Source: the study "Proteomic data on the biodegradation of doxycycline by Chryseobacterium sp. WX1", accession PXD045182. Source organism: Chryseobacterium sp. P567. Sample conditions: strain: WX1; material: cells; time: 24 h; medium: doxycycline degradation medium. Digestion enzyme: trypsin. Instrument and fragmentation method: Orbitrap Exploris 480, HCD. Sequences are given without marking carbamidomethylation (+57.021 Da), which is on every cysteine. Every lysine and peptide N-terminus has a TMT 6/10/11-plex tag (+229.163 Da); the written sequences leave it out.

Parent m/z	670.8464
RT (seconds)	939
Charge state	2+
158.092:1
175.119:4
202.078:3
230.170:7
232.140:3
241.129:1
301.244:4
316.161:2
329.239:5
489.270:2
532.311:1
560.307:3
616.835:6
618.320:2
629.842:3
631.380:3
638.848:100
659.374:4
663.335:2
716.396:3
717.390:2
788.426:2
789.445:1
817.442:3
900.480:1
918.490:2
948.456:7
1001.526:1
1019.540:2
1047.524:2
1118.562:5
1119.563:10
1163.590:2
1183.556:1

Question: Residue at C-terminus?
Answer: That is arginine (R).

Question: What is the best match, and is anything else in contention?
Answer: VCAVGTTTM[Oxidation]R (99%)

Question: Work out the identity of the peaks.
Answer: 158.092 y1-NH3 | 175.119 y1 | 230.170 cleaved tag | 301.244 a1 | 329.239 b1 | 489.270 b2 | 532.311 a3 | 560.307 b3 | 618.320 y6-CH4SO | 631.380 a4 | 638.848 prec-CH4SO++ | 659.374 b4 | 716.396 b5 | 717.390 y7-CH4SO | 788.426 y8-CH4SO | 789.445 a6 | 817.442 b6 | 900.480 b7-H2O | 918.490 b7 | 948.456 y9-CH4SO | 1001.526 b8-H2O | 1019.540 b8

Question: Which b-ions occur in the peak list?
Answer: b1, b2, b3, b4, b5, b6, b7 and b8.